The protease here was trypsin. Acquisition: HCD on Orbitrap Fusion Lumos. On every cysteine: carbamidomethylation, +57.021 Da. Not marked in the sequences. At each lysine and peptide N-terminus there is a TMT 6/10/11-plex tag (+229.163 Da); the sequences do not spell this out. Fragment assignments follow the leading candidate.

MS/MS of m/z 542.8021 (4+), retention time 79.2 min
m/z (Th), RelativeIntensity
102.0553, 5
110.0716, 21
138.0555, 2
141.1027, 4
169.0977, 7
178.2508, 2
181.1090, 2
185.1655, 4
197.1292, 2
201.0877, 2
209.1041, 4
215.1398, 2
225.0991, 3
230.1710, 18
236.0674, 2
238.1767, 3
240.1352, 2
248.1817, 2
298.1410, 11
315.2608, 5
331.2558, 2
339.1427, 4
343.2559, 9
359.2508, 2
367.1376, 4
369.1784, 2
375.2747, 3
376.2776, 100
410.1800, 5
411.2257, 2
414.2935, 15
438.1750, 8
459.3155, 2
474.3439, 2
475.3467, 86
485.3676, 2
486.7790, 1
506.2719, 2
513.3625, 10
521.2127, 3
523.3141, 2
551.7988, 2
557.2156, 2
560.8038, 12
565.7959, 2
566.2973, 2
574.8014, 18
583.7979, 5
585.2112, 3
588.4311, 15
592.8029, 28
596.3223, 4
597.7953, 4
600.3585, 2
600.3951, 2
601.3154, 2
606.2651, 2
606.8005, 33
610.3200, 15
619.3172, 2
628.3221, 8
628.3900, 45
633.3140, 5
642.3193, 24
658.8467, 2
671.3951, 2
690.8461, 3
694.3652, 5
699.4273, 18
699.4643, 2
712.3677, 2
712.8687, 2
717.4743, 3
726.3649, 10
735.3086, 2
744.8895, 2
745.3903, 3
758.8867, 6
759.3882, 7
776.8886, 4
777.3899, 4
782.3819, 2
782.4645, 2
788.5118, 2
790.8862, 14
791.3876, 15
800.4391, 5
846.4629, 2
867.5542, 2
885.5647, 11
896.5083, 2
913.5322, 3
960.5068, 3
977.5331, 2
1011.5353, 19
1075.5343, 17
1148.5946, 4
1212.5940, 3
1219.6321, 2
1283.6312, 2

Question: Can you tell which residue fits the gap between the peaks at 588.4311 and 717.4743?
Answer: Peak-to-peak difference 129.0432; matches glutamate (E), residue mass 129.0426.

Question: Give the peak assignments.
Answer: 376.2776 is y_1 +K | 475.3467 is y_2 +V | 238.1767 is y_2 2+ | 588.4311 is y_3 +I | 717.4743 is y_4 +E | 788.5118 is y_5 +A | 885.5647 is y_6 +P | 343.2559 is b_1 +I | 414.2935 is b_2 +A | 513.3625 is b_3 +V | 628.3900 is b_4 +D | 699.4273 is b_5 +A | 846.4629 is b_6 +M(ox) | 960.5068 is b_8 +GG | 1075.5343 is b_9 +D | 1212.5940 is b_10 +H | 606.8005 is b_10 2+ | 1283.6312 is b_11 +A | 642.3193 is b_11 2+ | 690.8461 is b_12 2+ +P | 726.3649 is b_13 2+ +A | 790.8862 is b_14 2+ +E | 359.2508 is y_1-NH3 | 699.4643 is y_4-H2O | 867.5542 is y_6-H2O | 782.4645 is b_6-CH4SO | 896.5083 is b_8-CH4SO | 1011.5353 is b_9-CH4SO | 1148.5946 is b_10-CH4SO | 597.7953 is b_10-H2O 2+ | 1219.6321 is b_11-CH4SO | 633.3140 is b_11-H2O 2+ | 315.2608 is a_1 | 485.3676 is a_3 | 600.3951 is a_4 | 141.1027 is int. AP-CO | 169.0977 is int. AP | 181.1090 is int. HA-CO | 201.0877 is int. AE | 209.1041 is int. HA | 240.1352 is int. APA | 298.1410 is int. PAE | 367.1376 is int. GGDH | 369.1784 is int. APAE | 411.2257 is int. PAEI | 102.0553 is immonium E | 110.0716 is immonium H | 230.1710 is intact tag | 791.3876 is b_14 2+ iso1

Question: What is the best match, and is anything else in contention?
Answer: IAVDAM(ox)GGDHAPAEIVK
Confidence in the match: 0.99
Other contenders: none

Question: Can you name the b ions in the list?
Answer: b1, b2, b3, b4, b5, b6, b8, b9, b10, b11, b12, b13 and b14.

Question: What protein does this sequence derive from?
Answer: Phosphate acyltransferase (plsX, B8FRS7), residues 3 to 19.